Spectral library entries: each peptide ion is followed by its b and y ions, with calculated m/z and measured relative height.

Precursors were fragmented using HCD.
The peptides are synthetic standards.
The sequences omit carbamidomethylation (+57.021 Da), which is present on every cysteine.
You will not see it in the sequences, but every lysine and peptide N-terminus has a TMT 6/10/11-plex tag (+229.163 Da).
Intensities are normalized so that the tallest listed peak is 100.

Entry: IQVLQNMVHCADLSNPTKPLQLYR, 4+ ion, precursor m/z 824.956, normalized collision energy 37
	1003.041,100% <y15++>
	1071.570,73% <y16++>
	789.462,68% <y6>
	925.567,68% <b6>
	570.381,66% <b3>
	923.025,66% <y14++>
	829.993,54% <y12++>
	1056.607,54% <b7>
	672.914,46% <y9++>
	683.465,46% <b4>
	1155.676,46% <b8>
	811.524,41% <b5>
	714.716,34% <y16+++>
	887.507,32% <y13++>
	819.918,29% <b12++>
	175.119,27% <y1>
	471.313,27% <b2>
	646.871,24% <b9++>
	773.451,24% <y11++>
	1344.820,20% <y9>
	343.254,17% <b1>
	1121.104,17% <y17++>
	726.886,15% <b10++>
	729.935,12% <y10++>
	976.998,10% <b15++>
	451.266,7% <y3>
	573.863,7% <y7++>
	579.325,7% <y4>
	762.405,7% <b11++>
	985.523,7% <y23+++>
	1458.863,7% <y10>
	1545.895,7% <y11>
	338.182,5% <y2>
	836.787,5% <b18+++>
	876.460,5% <b13++>
	919.976,5% <b14++>
	1186.624,5% <y18++>
	1243.646,5% <y19++>
	1658.979,5% <y12>

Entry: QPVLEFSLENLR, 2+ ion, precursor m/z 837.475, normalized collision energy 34
	358.229,100% <b1>
	1316.721,42% <y11>
	175.119,11% <y1>
	402.246,10% <y3>
	796.477,10% <b5>
	878.473,10% <y7>
	554.350,8% <b3>
	667.434,7% <b4>
	1007.516,5% <y8>
	1120.600,5% <y9>
	658.864,3% <y11++>
	731.405,3% <y6>
	943.545,3% <b6>
	1030.577,3% <b7>
	288.203,2% <y2>
	455.282,2% <b2>
	531.289,2% <y4>
	644.373,2% <y5>
	1219.668,2% <y10>
	1272.704,2% <b9>
	1143.661,1% <b8>
	1386.747,1% <b10>

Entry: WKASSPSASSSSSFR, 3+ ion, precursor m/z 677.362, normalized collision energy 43
	175.119,100% <y1>
	416.250,46% <b1>
	509.808,44% <b5++>
	466.292,36% <b4++>
	1012.469,30% <y10>
	601.850,29% <b7++>
	387.257,22% <b2++>
	422.776,19% <b3++>
	322.187,18% <y2>
	915.417,17% <y9>
	583.283,16% <y5>
	828.385,15% <y8>
	670.315,14% <y6>
	757.348,14% <y7>
	637.369,13% <b8++>
	773.507,12% <b2>
	496.251,11% <y4>
	1257.571,11% <y13>
	409.219,10% <y3>
	680.885,10% <b9++>
	1018.609,10% <b5>
	1099.501,9% <y11>
	1186.533,8% <y12>
	844.545,6% <b3>
	931.577,6% <b4>

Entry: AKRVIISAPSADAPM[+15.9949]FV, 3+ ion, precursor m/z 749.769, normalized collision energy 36
	834.514,100% <b12++>
	870.033,38% <b13++>
	509.243,14% <y4>
	265.155,11% <y2>
	649.440,10% <b8++>
	741.482,7% <b10++>
	613.921,5% <b7++>
	777.001,5% <b11++>
	412.190,3% <y3>
	570.405,3% <b6++>
	513.863,2% <b5++>
	918.559,2% <b14++>
	992.077,2% <b15++>
	697.966,1% <b9++>
	1297.872,1% <b8>

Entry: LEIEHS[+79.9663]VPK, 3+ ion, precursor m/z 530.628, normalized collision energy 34
	473.328,100% <y2>
	714.424,28% <b4>
	426.245,21% <b5++>
	509.744,13% <b6++>
	376.276,12% <y1>
	472.297,9% <b2>
	585.381,8% <b3>
	572.397,7% <y3>
	237.168,4% <y2++>
	438.731,4% <y5++>
	343.254,2% <b1>
	739.395,2% <y4>

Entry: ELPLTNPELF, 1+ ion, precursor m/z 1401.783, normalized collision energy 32
	472.297,100% <b2>
	897.524,96% <b6>
	783.481,56% <b5>
	359.213,54% <b1>
	682.434,52% <b4>
	1123.620,32% <b8>
	569.350,23% <b3>
	1236.704,17% <b9>
	930.493,15% <y8>
	505.266,12% <y4>
	994.577,5% <b7>
	1043.577,4% <y9>
	279.170,2% <y2>
	619.309,2% <y5>

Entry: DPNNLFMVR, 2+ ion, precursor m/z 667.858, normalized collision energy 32
	990.519,100% <y8>
	345.197,70% <b1>
	175.119,25% <y1>
	783.420,18% <b5>
	930.488,18% <b6>
	670.336,15% <b4>
	1061.529,15% <b7>
	1160.597,8% <b8>
	274.187,3% <y2>
	405.228,3% <y3>
	552.296,3% <y4>
	556.293,3% <b3>
	665.380,3% <y5>
	779.423,3% <y6>
	495.763,2% <y8++>
	893.466,2% <y7>

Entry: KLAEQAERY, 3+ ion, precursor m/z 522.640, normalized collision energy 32
	614.869,100% <b7++>
	514.829,83% <b5++>
	550.347,71% <b6++>
	450.800,63% <b4++>
	386.278,36% <b3++>
	666.321,32% <y5>
	979.484,32% <y8>
	866.400,30% <y7>
	294.218,29% <b1++>
	338.182,27% <y2>
	795.363,25% <y6>
	350.760,21% <b2++>
	182.081,17% <y1>
	538.262,11% <y4>
	467.225,6% <y3>